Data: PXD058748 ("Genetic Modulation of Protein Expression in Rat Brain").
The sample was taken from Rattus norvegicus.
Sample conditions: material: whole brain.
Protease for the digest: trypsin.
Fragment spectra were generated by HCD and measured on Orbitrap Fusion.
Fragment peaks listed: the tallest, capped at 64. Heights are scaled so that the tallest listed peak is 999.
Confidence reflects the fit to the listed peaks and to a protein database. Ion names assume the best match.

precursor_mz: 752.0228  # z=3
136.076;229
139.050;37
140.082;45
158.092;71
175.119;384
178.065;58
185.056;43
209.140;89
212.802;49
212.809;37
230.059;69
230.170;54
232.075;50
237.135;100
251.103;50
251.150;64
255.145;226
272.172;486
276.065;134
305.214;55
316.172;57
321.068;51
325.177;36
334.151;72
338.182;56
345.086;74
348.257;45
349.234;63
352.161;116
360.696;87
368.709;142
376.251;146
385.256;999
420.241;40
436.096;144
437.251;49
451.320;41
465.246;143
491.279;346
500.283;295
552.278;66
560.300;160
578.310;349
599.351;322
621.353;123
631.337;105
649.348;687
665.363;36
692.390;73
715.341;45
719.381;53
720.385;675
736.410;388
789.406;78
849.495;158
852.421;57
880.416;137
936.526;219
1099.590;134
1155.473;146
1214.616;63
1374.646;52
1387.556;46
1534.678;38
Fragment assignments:
175.119	y1 +R
272.172	y2 +P
385.256	y3 +I
500.283	y4 +D
599.351	y5 +V
736.410	y6 +H
368.709	y6++
849.495	y7 +L
936.526	y8 +S
1099.590	y9 +Y
1214.616	y10 +D
1374.646	y11 +C(+57.02)
1534.678	y12 +C(+57.02)
376.251	b1 +(+304.21)-A
491.279	b2 +D
578.310	b3 +S
649.348	b4 +A
720.385	b5 +A
880.416	b6 +C(+57.02)
1155.473	b8 +C(+57.02)D
158.092	y1-NH3
255.145	y2-NH3
719.381	y6-NH3
560.300	b3-H2O
631.337	b4-H2O
1387.556	b10-H2O
348.257	a1
621.353	a4
692.390	a5
852.421	a6
209.140	internal HV-CO
232.075	internal AC(+57.02)
237.135	internal HV
251.103	internal YS
251.150	internal LH
276.065	internal C(+57.02)D
321.068	internal C(+57.02)C(+57.02)
338.182	internal SLH
352.161	internal HVD
436.096	internal C(+57.02)C(+57.02)D
437.251	internal SLHV
465.246	internal LHVD
136.076	Imm-Y
305.214	cleaved tag
Sequences that fit:
1. (+304.21)-ADSAAC(+57.02)C(+57.02)DYSLHVDIPR: 99%
Formula: C88[13C]7H149N25[15N]2O32S2
Theoretical neutral mass: 2253.0479 Da
Bond coverage: 16 of 16
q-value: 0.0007
Protein match: Dihydropyrimidinase-related protein 4 (Dpysl4, Q62951)
Measured neutral mass: 2253.047 Da